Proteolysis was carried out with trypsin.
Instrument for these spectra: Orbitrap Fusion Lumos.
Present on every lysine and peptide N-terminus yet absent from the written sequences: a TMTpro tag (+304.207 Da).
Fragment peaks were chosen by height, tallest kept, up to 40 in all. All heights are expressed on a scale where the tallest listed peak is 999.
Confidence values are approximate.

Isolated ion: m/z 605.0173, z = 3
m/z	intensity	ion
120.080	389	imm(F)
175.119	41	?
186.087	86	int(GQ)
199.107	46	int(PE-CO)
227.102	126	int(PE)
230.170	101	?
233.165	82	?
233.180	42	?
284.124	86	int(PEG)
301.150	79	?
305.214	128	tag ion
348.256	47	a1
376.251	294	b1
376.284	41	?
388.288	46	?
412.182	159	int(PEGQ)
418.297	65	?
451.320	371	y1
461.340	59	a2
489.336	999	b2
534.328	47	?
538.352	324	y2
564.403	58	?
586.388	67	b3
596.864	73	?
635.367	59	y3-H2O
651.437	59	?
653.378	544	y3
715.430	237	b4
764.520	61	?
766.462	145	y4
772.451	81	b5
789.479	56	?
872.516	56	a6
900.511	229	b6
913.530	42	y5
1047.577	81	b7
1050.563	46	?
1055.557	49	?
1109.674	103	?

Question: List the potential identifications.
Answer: AIPEGQFIDSK, 99%

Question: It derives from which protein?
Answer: Myosin-3 (Myh3, P13541), residues 730 to 740 (shared; other genes: 4).